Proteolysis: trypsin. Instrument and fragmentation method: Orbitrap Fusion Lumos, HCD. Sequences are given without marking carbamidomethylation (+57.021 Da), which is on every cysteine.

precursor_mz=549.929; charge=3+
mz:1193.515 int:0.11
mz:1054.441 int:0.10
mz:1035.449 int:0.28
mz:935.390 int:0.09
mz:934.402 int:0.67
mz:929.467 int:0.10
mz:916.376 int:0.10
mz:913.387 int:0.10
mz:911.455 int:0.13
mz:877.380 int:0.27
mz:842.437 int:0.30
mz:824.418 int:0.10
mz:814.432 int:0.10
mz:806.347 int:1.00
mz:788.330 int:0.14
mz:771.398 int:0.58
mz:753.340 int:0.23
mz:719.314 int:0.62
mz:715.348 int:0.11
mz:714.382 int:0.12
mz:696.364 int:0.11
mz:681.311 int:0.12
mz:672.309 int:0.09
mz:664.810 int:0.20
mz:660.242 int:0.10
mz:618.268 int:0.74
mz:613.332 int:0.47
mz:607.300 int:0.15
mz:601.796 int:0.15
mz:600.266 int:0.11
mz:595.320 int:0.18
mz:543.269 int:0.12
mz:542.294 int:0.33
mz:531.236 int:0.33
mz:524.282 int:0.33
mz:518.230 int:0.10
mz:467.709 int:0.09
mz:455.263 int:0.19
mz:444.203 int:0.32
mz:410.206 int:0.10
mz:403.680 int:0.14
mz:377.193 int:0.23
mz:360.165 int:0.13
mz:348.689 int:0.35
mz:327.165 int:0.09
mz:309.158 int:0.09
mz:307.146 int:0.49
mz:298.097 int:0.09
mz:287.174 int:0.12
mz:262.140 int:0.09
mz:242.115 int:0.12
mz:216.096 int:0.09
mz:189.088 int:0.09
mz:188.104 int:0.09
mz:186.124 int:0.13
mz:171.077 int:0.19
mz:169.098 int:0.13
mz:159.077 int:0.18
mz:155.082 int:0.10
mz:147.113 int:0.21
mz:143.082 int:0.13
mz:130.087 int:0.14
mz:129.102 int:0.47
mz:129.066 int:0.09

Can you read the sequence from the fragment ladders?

A precursor at m/z 549.929 with charge 3+ means a neutral mass of 1646.765 Da.

y series | from C-terminus | start H2O + H+ (19.018):
y1 147.113: +128.095 = K
y2 307.146: +160.033 = C(+57.02)
y3 444.203: +137.057 = H
y4 531.236: +87.033 = S
y5 618.268: +87.032 = S
y6 719.314: +101.046 = T
y7 806.347: +87.033 = S
y8 877.380: +71.033 = A
y9 934.402: +57.022 = G
y10 1035.449: +101.047 = T
y12 1193.515: +158.066 = tentatively A + S, or G + T, order unknown
Final y -> MH+: 454.26 = a gap, left open

Reading the b ions from the N-terminus, with a proton (1.007) as the start:
b2 186.124: +185.117 = tentatively G + K, order unknown
b3 287.174: +101.050 = T
b5 455.263: +168.089 = tentatively A + P, order unknown
b6 542.294: +87.031 = S
b7 613.332: +71.038 = A
b8 714.382: +101.050 = T
b9 771.398: +57.016 = G
b10 842.437: +71.039 = A
b11 929.467: +87.030 = S

The steps fix [gap 185.117]T[gap 168.089]SATGASTSSHCK, where a mass stands for residues that they leave open.

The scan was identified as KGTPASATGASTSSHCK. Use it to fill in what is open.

185.117 Da is KG, whose residues add up to 185.116.
168.089 Da is PA, whose residues add up to 168.090.
Total: 1646.768 Da calculated, 1646.765 Da from the precursor.

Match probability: 99%
Fragment matches: {"129.066": "int(GA)", "129.102": "y1-H2O", "130.087": "y1-NH3", "147.113": "y1", "159.077": "int(GT)", "169.098": "b2-NH3", "171.077": "int(ST-H2O)", "186.124": "b2", "189.088": "int(ST)", "216.096": "int(GAS)", "287.174": "b3", "298.097": "int(HC)", "307.146": "y2", "327.165": "int(GTPA)", "348.689": "b8-H2O++", "360.165": "y6++", "403.680": "y7++", "444.203": "y3", "455.263": "b5", "467.709": "y9++", "518.230": "y10++", "524.282": "b6-H2O", "531.236": "y4", "542.294": "b6", "595.320": "b7-H2O", "600.266": "y5-H2O", "613.332": "b7", "618.268": "y5", "672.309": "y14-H2O++", "681.311": "y14++", "696.364": "b8-H2O", "714.382": "b8", "719.314": "y6", "771.398": "b9", "788.330": "y7-H2O", "806.347": "y7", "824.418": "b10-H2O", "842.437": "b10", "877.380": "y8", "911.455": "b11-H2O", "929.467": "b11", "934.402": "y9", "1035.449": "y10", "1193.515": "y12"}